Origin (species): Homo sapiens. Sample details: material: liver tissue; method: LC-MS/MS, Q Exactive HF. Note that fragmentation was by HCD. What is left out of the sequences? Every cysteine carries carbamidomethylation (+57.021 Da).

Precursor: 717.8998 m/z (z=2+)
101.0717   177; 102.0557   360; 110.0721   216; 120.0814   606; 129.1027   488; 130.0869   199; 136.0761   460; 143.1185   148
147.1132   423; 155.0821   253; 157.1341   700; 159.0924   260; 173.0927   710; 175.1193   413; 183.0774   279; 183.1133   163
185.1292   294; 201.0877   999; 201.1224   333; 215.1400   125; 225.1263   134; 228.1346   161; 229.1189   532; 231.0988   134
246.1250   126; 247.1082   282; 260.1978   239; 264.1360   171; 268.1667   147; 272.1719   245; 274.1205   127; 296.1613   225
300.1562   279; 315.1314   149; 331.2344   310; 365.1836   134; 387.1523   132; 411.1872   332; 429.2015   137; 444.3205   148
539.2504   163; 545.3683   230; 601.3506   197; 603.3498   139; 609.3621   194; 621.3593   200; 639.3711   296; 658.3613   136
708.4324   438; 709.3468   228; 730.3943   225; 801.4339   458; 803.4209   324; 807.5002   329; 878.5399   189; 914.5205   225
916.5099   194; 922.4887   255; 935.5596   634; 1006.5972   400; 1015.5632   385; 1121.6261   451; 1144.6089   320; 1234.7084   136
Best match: EALDAGAVYTLALK (99%)
Mods: none
Calculated mass: 1433.7766 Da
Precursor error: +5.9 ppm
Intensity explained: 59%
Source protein: Cytosolic 10-formyltetrahydrofolate dehydrogenase (ALDH1L1, O75891)
Taxon: Homo sapiens
Neutral mass: 1433.785 Da
Labelled peaks:
101.0717   177 ?; 102.0557   360 a1; 110.0721   216 ?; 120.0814   606 ?; 129.1027   488 y1-H2O; 130.0869   199 y1-NH3; 136.0761   460 imm(Y); 143.1185   148 ?
147.1132   423 y1; 155.0821   253 ?; 157.1341   700 int AL-CO; 159.0924   260 ?; 173.0927   710 a2; 175.1193   413 ?; 183.0774   279 b2-H2O; 183.1133   163 ?
185.1292   294 int AL; 201.0877   999 b2; 201.1224   333 int LD-CO; 215.1400   125 int TL; 225.1263   134 ?; 228.1346   161 int GAV; 229.1189   532 int LD; 231.0988   134 ?
246.1250   126 ?; 247.1082   282 ?; 260.1978   239 y2; 264.1360   171 ?; 268.1667   147 ?; 272.1719   245 ?; 274.1205   127 ?; 296.1613   225 b3-H2O
300.1562   279 int ALD; 315.1314   149 int DAGA; 331.2344   310 y3; 365.1836   134 ?; 387.1523   132 ?; 411.1872   332 b4-H2O; 429.2015   137 b4; 444.3205   148 y4
539.2504   163 b6-H2O; 545.3683   230 y5; 601.3506   197 ?; 603.3498   139 ?; 609.3621   194 ?; 621.3593   200 ?; 639.3711   296 ?; 658.3613   136 ?
708.4324   438 y6; 709.3468   228 ?; 730.3943   225 ?; 801.4339   458 ?; 803.4209   324 ?; 807.5002   329 y7; 878.5399   189 y8; 914.5205   225 ?
916.5099   194 ?; 922.4887   255 ?; 935.5596   634 y9; 1006.5972   400 y10; 1015.5632   385 ?; 1121.6261   451 y11; 1144.6089   320 ?; 1234.7084   136 y12